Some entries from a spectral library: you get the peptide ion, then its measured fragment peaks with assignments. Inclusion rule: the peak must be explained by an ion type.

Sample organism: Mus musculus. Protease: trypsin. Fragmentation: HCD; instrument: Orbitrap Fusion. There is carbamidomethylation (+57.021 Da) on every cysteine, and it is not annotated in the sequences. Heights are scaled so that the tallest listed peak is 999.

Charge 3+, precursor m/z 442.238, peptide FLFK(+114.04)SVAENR
120.081 / 999 (F immonium)
143.118 / 33 (internal VA-CO)
158.092 / 35 (y1-NH3)
171.113 / 21 (internal VA)
173.092 / 30 (internal AE-CO)
175.119 / 123 (y1)
201.086 / 32 (internal AE)
233.165 / 590 (a2)
261.160 / 173 (b2)
272.135 / 100 (y2-NH3)
289.162 / 275 (y2)
330.179 / 23 (internal K(+114.04)S)
390.213 / 44 (b3-H2O)
400.194 / 26 (y3-H2O)
401.179 / 23 (y3-NH3)
418.204 / 187 (y3)
459.242 / 45 (y7^2)
472.211 / 46 (y4-NH3)
477.245 / 43 (internal FK(+114.04)S)
489.241 / 722 (y4)
503.299 / 47 (internal LFK(+114.04))
532.777 / 30 (y8^2)
588.310 / 201 (y5)
590.328 / 29 (internal LFK(+114.04)S)
657.328 / 67 (y6-H2O)
675.342 / 697 (y6)
737.398 / 19 (b5)
917.482 / 105 (y7)
Estimated confidence: 99%

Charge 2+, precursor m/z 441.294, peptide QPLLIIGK
101.071 / 21 (a1)
129.102 / 325 (y1-H2O)
130.086 / 177 (y1-NH3)
147.113 / 271 (y1)
171.112 / 22 (internal IG)
183.149 / 37 (internal PL-CO)
186.123 / 202 (y2-H2O)
187.109 / 68 (y2-NH3)
199.180 / 256 (internal LL-CO)
204.134 / 999 (y2)
208.108 / 250 (b2-H2O)
209.092 / 247 (b2-NH3)
211.144 / 47 (internal PL)
227.175 / 252 (internal LL)
284.197 / 22 (internal IIG)
317.218 / 628 (y3)
321.191 / 60 (b3-H2O)
322.176 / 42 (b3-NH3)
324.227 / 24 (internal PLL)
340.260 / 95 (internal LLI)
430.302 / 394 (y4)
432.289 / 373 (precursor-H2O^2)
434.276 / 410 (b4-H2O)
543.388 / 207 (y5)
547.361 / 602 (b5-H2O)
656.475 / 204 (y6)
660.446 / 175 (b6-H2O)
717.468 / 133 (b7-H2O)
735.475 / 74 (b7)
753.527 / 18 (y7)
Estimated confidence: 99%